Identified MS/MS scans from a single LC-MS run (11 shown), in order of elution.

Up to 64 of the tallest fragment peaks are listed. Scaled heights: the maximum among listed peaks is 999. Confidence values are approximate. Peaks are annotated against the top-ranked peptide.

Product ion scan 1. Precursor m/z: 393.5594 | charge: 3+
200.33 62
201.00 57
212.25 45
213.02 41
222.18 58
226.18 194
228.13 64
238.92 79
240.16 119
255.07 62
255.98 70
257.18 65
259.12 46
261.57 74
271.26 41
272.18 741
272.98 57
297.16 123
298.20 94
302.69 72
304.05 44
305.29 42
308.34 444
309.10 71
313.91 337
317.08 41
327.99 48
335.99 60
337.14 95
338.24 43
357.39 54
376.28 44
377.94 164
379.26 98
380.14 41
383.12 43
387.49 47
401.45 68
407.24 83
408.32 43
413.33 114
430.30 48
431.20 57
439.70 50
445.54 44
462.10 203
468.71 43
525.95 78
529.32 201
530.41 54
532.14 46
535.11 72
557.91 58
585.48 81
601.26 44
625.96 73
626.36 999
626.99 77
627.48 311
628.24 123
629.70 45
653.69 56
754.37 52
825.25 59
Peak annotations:
  626.36 y(5)
  272.18 y(2)
  308.34 y(8)³⁺
  313.91 y(5)²⁺
  462.10 y(8)²⁺
  529.32 y(4)
  377.94 y(6)²⁺
  240.16 b(3)-NH3
  413.33 y(7)²⁺
  337.14 b(4)-NH3
  407.24 b(5)-H2O
  530.41 y(4) M+1
  754.37 y(6)
Candidate: QGAPAKPKEPR
How sure: confident
Precursor error: -0.3 ppm
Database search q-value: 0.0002

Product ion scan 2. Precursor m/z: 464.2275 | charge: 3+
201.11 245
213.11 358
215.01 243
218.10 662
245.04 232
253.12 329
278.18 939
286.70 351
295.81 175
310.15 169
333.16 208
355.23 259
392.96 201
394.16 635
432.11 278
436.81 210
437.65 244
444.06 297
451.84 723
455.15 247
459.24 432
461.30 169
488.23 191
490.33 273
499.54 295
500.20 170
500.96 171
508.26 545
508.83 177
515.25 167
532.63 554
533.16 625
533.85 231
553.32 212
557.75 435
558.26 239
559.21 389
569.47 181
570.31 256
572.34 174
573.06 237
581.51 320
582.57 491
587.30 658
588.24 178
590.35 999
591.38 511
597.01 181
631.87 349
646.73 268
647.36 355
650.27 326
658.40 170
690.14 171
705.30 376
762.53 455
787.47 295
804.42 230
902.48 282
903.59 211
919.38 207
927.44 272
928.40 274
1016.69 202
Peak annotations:
  590.35 y(5)
  218.10 y(2)
  587.30 b(5) or b(10)²⁺
  591.38 y(5) M+1
  582.57 y(10)²⁺
  705.30 y(6)
  631.87 y(11)²⁺
  570.31 b(5)-NH3
  455.15 b(4)-NH3
  201.11 y(2)-NH3
  804.42 y(7)
  333.16 y(3)
  919.38 y(8)
  295.81 y(5)²⁺
  572.34 y(5)-H2O
  461.30 y(4)
Candidate: KVDEDVDEKDAK
How sure: confident
Precursor error: -1.2 ppm
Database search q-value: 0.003

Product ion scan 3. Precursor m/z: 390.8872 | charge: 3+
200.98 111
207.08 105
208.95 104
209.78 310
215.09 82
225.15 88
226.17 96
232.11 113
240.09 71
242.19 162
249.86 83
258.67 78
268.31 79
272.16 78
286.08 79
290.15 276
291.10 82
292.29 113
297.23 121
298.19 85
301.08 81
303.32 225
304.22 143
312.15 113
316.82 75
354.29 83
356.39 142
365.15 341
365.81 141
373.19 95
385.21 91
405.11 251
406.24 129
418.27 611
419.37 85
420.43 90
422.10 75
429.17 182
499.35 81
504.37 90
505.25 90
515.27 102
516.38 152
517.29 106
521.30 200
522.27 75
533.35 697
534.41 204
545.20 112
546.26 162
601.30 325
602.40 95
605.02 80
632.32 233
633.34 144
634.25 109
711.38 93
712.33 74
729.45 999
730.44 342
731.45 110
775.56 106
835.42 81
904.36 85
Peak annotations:
  729.45 y(6)
  533.35 y(4)
  418.27 y(3)
  730.44 y(6) M+1
  365.15 y(6)²⁺
  209.78 y(3)²⁺
  632.32 y(5)
  303.32 y(2)
  534.41 y(4) M+1
  521.30 y(9)²⁺ or b(5)-H2O
  515.27 y(4)-H2O
  385.21 prec-H2O³⁺
  419.37 y(3) M+1
  316.82 y(5)²⁺
Candidate: EALKPVDDRK
How sure: confident
Precursor error: -0.6 ppm
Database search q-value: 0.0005

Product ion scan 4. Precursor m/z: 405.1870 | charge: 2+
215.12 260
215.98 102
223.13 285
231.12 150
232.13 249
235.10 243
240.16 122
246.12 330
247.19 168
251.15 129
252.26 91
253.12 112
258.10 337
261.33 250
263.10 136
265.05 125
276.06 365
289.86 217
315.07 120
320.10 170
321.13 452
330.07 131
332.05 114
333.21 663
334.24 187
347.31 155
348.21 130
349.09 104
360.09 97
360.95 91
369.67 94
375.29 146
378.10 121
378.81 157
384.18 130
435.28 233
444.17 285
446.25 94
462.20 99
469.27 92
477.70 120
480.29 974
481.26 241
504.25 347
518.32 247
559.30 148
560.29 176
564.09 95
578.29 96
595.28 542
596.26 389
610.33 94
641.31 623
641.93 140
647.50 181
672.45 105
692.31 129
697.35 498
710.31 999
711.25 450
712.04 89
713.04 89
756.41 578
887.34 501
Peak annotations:
  710.31 y(6)
  480.29 y(4)
  333.21 y(3)
  595.28 y(5)
  711.25 y(6) M+1
  276.06 y(2)
  215.12 b(2)
  481.26 y(4) M+1
  330.07 b(3)
  692.31 y(6)-H2O
  462.20 y(4)-H2O
  578.29 y(5)-NH3
Candidate: VDDFGEK
How sure: fairly confident
Precursor error: -1.1 ppm
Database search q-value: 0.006

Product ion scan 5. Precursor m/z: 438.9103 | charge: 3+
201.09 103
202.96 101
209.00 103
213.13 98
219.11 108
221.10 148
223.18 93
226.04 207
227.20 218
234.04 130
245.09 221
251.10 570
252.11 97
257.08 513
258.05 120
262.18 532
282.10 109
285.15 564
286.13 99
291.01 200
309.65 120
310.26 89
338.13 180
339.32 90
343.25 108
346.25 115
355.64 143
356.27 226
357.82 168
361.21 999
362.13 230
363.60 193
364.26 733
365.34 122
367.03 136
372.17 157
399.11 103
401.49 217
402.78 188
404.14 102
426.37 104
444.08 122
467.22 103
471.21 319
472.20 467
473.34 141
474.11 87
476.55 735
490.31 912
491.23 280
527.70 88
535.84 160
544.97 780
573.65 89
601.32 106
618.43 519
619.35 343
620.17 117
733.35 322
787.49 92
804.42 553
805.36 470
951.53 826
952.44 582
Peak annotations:
  361.21 y(3)
  490.31 y(4)
  951.53 y(8)
  544.97 y(9)²⁺
  476.55 y(8)²⁺
  364.26 b(3)
  952.44 y(8) M+1
  804.42 y(7)
  262.18 y(2)
  618.43 y(5)
  733.35 y(6)
  491.23 y(4) M+1
  362.13 y(3) M+1
  227.20 b(2)
  402.78 y(7)²⁺
  365.34 b(3) M+1
  309.65 y(5)²⁺
  346.25 b(3)-H2O
  343.25 y(3)-H2O
  601.32 y(10)²⁺ or y(5)-NH3
Candidate: LLHFADKEVSR
How sure: confident
Precursor error: -0.1 ppm
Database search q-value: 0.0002

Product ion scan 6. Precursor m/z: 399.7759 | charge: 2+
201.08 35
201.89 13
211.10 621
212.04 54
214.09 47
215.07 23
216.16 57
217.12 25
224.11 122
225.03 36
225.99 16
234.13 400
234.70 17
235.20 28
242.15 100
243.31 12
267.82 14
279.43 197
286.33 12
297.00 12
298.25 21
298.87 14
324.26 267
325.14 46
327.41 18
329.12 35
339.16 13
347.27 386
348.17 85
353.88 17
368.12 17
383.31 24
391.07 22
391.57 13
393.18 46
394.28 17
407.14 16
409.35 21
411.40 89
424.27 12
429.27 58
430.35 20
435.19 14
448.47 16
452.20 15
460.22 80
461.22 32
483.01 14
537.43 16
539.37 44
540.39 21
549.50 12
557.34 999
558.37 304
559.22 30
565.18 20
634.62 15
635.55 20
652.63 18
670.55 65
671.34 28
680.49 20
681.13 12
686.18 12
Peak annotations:
  557.34 y(5)
  234.13 y(2)
  347.27 y(3)
  558.37 y(5) M+1
  279.43 y(5)²⁺
  224.11 b(2)-H2O
  242.15 b(2)
  460.22 y(4)
  670.55 y(6)
  216.16 y(2)-H2O
  214.09 a(2)
  539.37 y(5)-H2O
  329.12 y(3)-H2O
  461.22 y(4) M+1
Candidate: KIPLISK
How sure: confident
Precursor error: -0.3 ppm
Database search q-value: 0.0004

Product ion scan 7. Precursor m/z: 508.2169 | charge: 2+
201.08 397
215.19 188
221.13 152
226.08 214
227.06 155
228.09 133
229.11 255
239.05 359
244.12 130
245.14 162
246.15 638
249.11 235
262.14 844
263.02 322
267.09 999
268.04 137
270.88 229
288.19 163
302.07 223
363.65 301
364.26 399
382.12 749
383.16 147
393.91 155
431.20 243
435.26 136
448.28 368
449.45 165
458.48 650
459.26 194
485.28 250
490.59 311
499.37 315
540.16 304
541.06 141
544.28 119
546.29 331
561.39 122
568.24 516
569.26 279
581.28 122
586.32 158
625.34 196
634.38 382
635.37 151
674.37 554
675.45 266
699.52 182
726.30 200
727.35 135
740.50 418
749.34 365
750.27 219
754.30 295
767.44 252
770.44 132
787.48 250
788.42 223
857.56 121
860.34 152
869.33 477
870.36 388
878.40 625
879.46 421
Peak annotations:
  267.09 b(2)
  262.14 y(2)
  382.12 b(3)
  878.40 y(6)
  568.24 b(4)
  869.33 b(6)
  879.46 y(6) M+1
  634.38 y(4)
  448.28 y(3)
  749.34 y(5)
  239.05 a(2)
  499.37 prec-H2O²⁺
  754.30 b(5)
  249.11 b(2)-H2O
  750.27 y(5) M+1
  726.30 a(5)
  245.14 y(2)-NH3
  860.34 y(6)-H2O
  635.37 y(4) M+1
  383.16 b(3) M+1
  244.12 y(2)-H2O
Candidate: HEDWWDK
How sure: confident
Precursor error: -0.3 ppm
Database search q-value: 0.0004

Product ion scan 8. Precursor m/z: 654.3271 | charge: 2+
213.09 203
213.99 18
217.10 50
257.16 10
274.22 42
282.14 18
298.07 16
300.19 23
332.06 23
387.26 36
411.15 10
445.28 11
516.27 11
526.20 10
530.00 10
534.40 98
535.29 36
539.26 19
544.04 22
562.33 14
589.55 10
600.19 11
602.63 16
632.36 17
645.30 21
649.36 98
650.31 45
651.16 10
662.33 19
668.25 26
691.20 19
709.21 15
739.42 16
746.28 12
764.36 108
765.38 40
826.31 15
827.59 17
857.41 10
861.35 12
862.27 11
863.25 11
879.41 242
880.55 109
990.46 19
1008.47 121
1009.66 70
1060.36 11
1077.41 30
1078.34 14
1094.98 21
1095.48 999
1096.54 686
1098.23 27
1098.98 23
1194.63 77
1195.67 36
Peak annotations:
  1095.48 y(9)
  1096.54 y(9) M+1
  879.41 y(7)
  213.09 b(2)
  1008.47 y(8)
  880.55 y(7) M+1
  764.36 y(6)
  534.40 y(4)
  649.36 y(5)
  1194.63 y(10)
  1009.66 y(8) M+1
  650.31 y(5) M+1
  274.22 y(2)
  765.38 y(6) M+1
  535.29 y(4) M+1
  387.26 y(3)
  1195.67 y(10) M+1
  1077.41 y(9)-H2O
  300.19 b(3)
  645.30 prec-H2O²⁺
  1078.34 y(9)-H2O M+1
Candidate: LVSEDDDFIVR
How sure: confident
Precursor error: -0.6 ppm
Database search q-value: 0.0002

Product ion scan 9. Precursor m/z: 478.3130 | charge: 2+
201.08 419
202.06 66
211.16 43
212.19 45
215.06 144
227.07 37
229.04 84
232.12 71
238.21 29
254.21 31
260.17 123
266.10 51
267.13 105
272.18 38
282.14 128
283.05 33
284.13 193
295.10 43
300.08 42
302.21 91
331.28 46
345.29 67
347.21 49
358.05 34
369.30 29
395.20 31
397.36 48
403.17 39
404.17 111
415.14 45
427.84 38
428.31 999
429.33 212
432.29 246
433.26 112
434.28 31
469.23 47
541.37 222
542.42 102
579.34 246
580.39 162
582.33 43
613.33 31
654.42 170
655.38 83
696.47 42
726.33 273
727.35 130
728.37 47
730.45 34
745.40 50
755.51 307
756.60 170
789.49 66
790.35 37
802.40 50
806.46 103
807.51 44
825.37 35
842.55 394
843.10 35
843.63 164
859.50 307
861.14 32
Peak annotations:
  428.31 y(4)
  201.08 b(2)
  842.55 y(8)
  755.51 y(7)
  541.37 y(5)
  429.33 y(4) M+1
  284.13 b(3)-H2O
  756.60 y(7) M+1
  654.42 y(6)
  260.17 y(2)
  542.42 y(5) M+1
  302.21 b(3)
  655.38 y(6) M+1
  331.28 y(3)
  696.47 b(7)
Candidate: ISTLIPALK
How sure: confident
Precursor error: +0.1 ppm
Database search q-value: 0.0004

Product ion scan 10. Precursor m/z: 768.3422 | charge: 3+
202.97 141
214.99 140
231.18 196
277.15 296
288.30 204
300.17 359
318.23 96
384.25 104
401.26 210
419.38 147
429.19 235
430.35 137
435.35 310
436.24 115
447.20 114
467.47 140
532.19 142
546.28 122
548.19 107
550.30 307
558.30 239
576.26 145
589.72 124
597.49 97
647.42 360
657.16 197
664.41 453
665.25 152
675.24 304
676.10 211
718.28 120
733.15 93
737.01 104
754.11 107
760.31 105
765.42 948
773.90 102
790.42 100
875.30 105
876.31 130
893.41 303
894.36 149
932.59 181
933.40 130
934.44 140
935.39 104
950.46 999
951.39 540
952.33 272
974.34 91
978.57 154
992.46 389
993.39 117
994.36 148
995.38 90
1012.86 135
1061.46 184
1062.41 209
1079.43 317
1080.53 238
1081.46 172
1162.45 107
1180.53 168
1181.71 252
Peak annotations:
  950.46 y(8)
  765.42 y(6)
  951.39 y(8) M+1
  664.41 y(5)
  992.46 b(9)
  300.17 b(3)
  1079.43 y(9)
  435.35 y(3)
  550.30 y(4)
  675.24 b(6)
  893.41 y(7)
  558.30 b(5)-H2O
  1080.53 y(9) M+1
  429.19 b(4)-H2O
  1062.41 y(9)-NH3
  288.30 y(2)
  1061.46 y(9)-H2O
  1180.53 y(10)
  665.25 y(5) M+1
  894.36 y(7) M+1
  576.26 b(5)
  993.39 b(9) M+1
  436.24 y(3) M+1
  447.20 b(4)
  790.42 b(7)
  974.34 b(9)-H2O
Candidate: EGLFEVDSDMTEGQTNDFLR
How sure: confident
Precursor error: -0.5 ppm
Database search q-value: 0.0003

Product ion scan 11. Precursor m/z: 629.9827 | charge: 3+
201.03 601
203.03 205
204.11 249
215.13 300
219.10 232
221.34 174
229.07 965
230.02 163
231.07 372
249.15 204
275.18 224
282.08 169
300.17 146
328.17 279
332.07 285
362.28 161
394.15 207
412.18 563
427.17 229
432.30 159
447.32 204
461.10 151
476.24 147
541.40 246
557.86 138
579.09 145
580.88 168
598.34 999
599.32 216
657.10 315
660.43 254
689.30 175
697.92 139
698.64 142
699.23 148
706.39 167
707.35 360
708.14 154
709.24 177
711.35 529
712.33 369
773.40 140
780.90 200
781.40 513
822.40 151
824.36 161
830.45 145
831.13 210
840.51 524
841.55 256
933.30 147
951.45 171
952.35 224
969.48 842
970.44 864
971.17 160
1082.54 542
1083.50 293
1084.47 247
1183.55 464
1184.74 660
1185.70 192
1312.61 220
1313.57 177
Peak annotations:
  598.34 y(6)
  229.07 b(2)
  969.48 y(9)
  201.03 a(2)
  412.18 y(4)
  1082.54 y(10)
  711.35 y(7)
  840.51 y(8)
  1183.55 y(11)
  707.35 y(13)²⁺
  657.10 y(12)²⁺
  1083.50 y(10) M+1
  328.17 b(3)
  841.55 y(8) M+1
  204.11 y(2)
  541.40 y(5)
  275.18 y(3)
  1312.61 y(12)
  599.32 y(6) M+1
  780.90 y(14)²⁺
  1313.57 y(12) M+1
  951.45 y(9)-H2O
  476.24 y(9)-H2O²⁺
  300.17 a(3)
  830.45 y(15)²⁺
Candidate: LDVFTETIEELGEHAGK
How sure: confident
Precursor error: +0.1 ppm
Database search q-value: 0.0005

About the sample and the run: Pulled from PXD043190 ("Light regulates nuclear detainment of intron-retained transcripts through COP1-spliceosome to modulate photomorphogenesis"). The sample analysed here came from Arabidopsis thaliana. Conditions of this sample: genotype: DCS6 overexpression (YFP tag); treatment: immunoprecipitation bait DCS6 (YFP tag). Digested with trypsin. Instrument: Orbitrap Fusion (fragmentation by HCD). The fragment scans are low resolution (about ±0.5 m/z).